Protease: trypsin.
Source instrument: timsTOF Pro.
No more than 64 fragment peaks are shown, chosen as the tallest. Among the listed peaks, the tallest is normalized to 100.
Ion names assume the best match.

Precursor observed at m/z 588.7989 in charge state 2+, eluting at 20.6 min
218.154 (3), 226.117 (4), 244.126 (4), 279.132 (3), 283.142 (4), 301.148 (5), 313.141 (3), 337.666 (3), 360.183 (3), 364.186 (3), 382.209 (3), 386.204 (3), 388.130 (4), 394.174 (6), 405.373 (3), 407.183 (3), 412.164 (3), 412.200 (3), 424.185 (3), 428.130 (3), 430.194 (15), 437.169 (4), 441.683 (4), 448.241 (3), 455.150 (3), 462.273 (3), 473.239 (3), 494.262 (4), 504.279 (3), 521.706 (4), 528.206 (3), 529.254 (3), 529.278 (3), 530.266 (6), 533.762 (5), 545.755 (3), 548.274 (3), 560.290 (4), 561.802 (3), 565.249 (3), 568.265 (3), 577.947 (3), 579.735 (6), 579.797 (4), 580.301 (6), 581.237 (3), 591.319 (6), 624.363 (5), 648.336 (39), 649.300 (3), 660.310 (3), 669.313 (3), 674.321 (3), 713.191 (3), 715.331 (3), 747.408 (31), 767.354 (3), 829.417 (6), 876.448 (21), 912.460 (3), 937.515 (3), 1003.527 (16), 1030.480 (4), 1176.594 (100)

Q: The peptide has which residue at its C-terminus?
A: Residue: lysine (K).

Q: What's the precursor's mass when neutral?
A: 1175.583 Da, from (m/z − 1.00728) × 2.

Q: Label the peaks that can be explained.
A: y2 +AK (218.154), y4 +MI (462.273), y5 +E (591.319), y6 +G (648.336), y7 +V (747.408), y8 +E (876.448), y10++ +DK (560.290), b3 +GDK (301.148), b4 +E (430.194), b5 +V (529.254), b7 +GE (715.331), b10 +MIA (1030.480), y9-NH3++ (494.262), b3-H2O (283.142), b6-H2O (568.265), p-H2O++ (579.797), p (1176.594), p-H2O++ M+1 (580.301)

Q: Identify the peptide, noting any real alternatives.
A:
1. GDKEVGEMIAK - 99%

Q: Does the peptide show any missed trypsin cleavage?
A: The enzyme failed to cut after K3, giving a count of 1.